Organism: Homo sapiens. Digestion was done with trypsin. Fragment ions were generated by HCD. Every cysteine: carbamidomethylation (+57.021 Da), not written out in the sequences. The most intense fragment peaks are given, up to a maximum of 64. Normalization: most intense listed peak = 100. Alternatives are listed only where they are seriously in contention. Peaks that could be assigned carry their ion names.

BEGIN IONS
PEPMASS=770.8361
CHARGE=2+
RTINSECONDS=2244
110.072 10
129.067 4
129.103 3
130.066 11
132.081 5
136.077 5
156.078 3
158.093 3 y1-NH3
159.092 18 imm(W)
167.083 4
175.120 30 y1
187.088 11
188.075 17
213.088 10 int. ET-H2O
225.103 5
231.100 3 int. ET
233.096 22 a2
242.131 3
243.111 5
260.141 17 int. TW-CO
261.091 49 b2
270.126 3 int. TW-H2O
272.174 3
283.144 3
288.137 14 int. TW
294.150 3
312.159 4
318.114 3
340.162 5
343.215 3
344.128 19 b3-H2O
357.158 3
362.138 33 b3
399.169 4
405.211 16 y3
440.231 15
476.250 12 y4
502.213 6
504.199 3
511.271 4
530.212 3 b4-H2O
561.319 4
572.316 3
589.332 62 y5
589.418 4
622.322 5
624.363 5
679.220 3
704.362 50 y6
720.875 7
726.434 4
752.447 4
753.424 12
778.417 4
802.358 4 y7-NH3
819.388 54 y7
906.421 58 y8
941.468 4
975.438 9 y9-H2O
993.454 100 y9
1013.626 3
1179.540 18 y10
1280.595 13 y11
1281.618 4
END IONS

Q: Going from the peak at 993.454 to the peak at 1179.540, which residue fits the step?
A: Gap: 186.086 | Match: tryptophan (W) | Residue mass: 186.079

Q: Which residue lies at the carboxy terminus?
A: R (arginine).

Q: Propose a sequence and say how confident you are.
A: METWSSN[Deamidated]DLATER, probability 99%

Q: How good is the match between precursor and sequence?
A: The mass error is +4.2 ppm, as the calculated m/z is 770.8328.

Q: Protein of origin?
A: Aminopeptidase O (AOPEP, Q8N6M6), residues 351 to 363.

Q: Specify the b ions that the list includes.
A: b2 and b3.

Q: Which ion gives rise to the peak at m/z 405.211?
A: m/z 405.211 corresponds to y3, i.e. the last 3 residues (TER), charge 1+.